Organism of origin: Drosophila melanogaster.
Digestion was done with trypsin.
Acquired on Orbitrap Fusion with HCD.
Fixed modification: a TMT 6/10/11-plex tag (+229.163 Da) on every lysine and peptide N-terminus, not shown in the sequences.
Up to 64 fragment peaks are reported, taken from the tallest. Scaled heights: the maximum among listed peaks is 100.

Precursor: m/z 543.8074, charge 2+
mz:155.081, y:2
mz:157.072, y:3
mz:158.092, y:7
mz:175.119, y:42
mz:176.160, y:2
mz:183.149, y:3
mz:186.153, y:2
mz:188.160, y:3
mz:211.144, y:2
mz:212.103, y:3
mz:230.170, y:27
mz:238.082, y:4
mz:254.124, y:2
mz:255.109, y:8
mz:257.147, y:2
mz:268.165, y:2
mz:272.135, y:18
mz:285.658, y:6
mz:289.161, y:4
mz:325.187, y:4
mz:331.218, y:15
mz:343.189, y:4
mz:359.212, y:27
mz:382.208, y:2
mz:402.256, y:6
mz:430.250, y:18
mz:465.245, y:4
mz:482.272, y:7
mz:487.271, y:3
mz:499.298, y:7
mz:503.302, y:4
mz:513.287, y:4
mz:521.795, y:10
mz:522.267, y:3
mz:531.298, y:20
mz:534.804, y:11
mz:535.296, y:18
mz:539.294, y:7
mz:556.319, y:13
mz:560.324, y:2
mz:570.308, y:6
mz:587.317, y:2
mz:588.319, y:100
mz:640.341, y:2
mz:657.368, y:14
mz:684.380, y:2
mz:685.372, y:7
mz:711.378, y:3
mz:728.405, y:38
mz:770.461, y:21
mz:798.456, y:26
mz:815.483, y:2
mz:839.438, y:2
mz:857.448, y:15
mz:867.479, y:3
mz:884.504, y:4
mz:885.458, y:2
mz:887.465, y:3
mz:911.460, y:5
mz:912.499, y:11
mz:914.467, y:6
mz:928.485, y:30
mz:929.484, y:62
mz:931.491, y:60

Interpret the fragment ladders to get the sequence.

The neutral mass calculated from the precursor m/z 543.8074 and charge 2+ is 1085.600 Da.

y ladder as read from the C-terminus, with water plus a proton (19.018) as the base:
y1 175.119: +156.101 = R
y2 289.161: +114.042 = N
y4 499.298: +210.137 = maybe L/I + P; order not shown
y5 556.319: +57.021 = G
y6 657.368: +101.049 = T
y7 728.405: +71.037 = A
From: last y ion; to: whole peptide (MH+); difference: 358.20 = E with the terminal +229.16

For the b series, read from the N-terminus and start from a proton (1.007):
b1 359.212: +358.205 = E with the terminal +229.16
b2 430.250: +71.038 = A
b3 531.298: +101.048 = T
b4 588.319: +57.021 = G
b5 685.372: +97.053 = P
b6 798.456: +113.084 = L/I
b7 912.499: +114.043 = N
From: last b ion; to: whole peptide (MH+ - H2O); difference: 156.10 = R

The peptide EATGPLNR is the match, with a theoretical mass of 1085.603 Da. Note that the steps do not separate L from I.

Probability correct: 0.99
Peak annotations: int(GP) = 155.081, y1-NH3 = 158.092, y1 = 175.119, int(PL-CO) = 183.149, int(PL) = 211.144, tag ion = 230.170, int(GPL) = 268.165, y2-NH3 = 272.135, y2 = 289.161, int(PLN) = 325.187, a1 = 331.218, b1 = 359.212, int(GPLN) = 382.208, a2 = 402.256, b2 = 430.250, y4-NH3 = 482.272, y4 = 499.298, a3 = 503.302, b3-H2O = 513.287, b3 = 531.298, parent-H2O^2 = 534.804, parent-NH3^2 = 535.296, y5-NH3 = 539.294, y5 = 556.319, a4 = 560.324, b4-H2O = 570.308, b4 = 588.319, y6-NH3 = 640.341, y6 = 657.368, b5 = 685.372, y7-NH3 = 711.378, y7 = 728.405, a6 = 770.461, b6 = 798.456, a7 = 884.504, b7 = 912.499